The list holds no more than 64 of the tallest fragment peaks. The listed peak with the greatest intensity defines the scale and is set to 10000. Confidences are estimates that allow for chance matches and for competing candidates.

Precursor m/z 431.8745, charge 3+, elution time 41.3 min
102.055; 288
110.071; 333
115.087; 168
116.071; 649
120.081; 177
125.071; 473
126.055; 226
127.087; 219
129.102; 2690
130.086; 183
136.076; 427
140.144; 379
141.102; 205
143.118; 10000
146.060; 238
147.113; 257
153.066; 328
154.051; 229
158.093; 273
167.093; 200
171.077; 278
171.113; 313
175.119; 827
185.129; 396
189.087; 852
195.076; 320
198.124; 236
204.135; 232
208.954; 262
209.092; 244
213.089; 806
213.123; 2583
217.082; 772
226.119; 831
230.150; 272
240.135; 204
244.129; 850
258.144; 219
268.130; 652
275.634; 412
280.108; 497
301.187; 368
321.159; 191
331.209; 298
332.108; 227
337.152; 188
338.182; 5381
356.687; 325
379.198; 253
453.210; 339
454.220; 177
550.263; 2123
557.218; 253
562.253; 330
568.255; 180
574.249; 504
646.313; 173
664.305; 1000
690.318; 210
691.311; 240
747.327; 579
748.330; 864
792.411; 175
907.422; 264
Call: (+57.02)-ISEDKNPDYR (good)
Modified residues: carbamidomethylation on the N-terminus; Elemental formula: C54H84N16O21; Theoretical neutral mass: 1292.5997 Da; Share of listed intensity explained: 59%; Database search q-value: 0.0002; From protein: Junction plakoglobin (JUP, P14923); Precursor neutral mass: 1292.602 Da; Order taken from the database: D4-K5
Identified fragments:
102.055	imm E
136.076	imm Y
143.118	a1
158.093	y1-NH3
171.113	b1
175.119	y1
189.087	int(SE-CO)
213.089	int(PD)
217.082	int(SE)
230.150	a2
240.135	b2-H2O
244.129	int(DK)
258.144	b2
275.634	y4 2+
321.159	y2-NH3
332.108	int(SED)
338.182	y2
453.210	y3
454.220	y7 2+
550.263	y4
562.253	y9 2+
664.305	y5
907.422	y7

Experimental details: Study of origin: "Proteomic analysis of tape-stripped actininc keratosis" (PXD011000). Organism(s): Homo sapiens. Experimental condition: material: skin stratum corneum (tape strip); clinical group: actinic keratosis lesion. The digestion used trypsin. MS instrument: Q Exactive | fragmentation: HCD.